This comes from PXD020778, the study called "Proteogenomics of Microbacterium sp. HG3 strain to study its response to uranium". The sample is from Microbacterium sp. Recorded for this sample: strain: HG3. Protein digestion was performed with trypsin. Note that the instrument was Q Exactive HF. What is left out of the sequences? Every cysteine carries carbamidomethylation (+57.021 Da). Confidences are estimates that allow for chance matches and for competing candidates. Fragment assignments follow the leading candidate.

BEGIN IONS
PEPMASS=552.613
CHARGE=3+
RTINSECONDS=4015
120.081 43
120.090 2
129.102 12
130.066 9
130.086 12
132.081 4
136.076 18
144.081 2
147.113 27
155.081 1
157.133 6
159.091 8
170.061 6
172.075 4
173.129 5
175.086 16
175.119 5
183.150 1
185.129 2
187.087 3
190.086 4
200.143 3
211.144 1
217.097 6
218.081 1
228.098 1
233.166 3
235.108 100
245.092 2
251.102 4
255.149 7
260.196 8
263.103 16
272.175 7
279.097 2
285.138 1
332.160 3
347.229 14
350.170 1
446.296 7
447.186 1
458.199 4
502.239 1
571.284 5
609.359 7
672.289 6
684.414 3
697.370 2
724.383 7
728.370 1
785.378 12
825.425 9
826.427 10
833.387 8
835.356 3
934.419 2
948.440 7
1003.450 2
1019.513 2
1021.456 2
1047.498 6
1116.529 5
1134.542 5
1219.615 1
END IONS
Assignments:
235.108 a2
120.081 imm. F
147.113 y1
136.076 imm. Y
263.103 b2
347.229 y3
130.086 y1-NH3
129.102 y1-H2O
260.196 y2
724.383 y6
609.359 y5
446.296 y4
157.133 internal-LA-CO
458.199 internal-ARDD
251.102 internal-DY-CO
332.160 internal-YVS-H2O
697.370 y12 2+
185.129 internal-LA
279.097 internal-DY
245.092 b2-H2O
350.170 internal-YVS
Proposed peptide: DFLARDDVDYVSIK [high]
Mods: none
Formula: C74H114N18O25
Monoisotopic mass: 1654.8203 Da
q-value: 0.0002
Neutral mass: 1654.817 Da